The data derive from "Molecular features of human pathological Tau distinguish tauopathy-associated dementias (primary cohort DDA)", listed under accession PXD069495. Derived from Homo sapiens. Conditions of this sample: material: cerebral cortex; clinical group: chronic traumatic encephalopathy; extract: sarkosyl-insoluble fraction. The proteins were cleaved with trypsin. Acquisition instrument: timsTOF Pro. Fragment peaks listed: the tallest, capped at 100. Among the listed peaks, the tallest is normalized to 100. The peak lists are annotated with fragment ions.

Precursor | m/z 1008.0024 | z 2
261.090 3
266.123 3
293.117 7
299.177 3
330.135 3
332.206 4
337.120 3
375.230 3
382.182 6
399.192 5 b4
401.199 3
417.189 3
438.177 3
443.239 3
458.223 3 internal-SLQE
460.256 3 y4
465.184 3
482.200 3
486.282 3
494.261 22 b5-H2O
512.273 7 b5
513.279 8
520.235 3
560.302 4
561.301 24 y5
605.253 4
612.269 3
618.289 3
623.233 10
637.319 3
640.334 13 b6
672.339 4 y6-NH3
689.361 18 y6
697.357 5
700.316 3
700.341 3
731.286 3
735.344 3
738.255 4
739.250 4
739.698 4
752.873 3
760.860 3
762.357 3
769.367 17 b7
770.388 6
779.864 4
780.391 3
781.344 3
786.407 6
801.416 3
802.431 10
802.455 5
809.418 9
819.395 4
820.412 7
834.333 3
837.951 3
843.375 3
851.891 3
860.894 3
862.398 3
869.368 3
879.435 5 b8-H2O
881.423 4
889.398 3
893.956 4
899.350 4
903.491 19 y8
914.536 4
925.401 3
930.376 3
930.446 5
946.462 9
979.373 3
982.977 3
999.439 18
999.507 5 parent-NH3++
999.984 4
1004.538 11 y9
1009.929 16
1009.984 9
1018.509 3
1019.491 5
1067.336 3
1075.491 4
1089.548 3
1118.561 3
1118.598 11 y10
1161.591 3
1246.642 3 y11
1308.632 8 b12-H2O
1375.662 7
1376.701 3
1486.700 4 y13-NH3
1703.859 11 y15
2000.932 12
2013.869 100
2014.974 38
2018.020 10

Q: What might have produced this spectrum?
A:
* (-17.03)-QTVSLQEQNTTLQTQNAK: 99%

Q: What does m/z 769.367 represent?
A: Peak m/z 769.367 -> b7: the first 7 residues (QTVSLQE), charge 1+.

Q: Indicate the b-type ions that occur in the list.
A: b4, b5, b6 and b7.

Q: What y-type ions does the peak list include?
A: y4, y5, y6, y8, y9, y10, y11 and y15.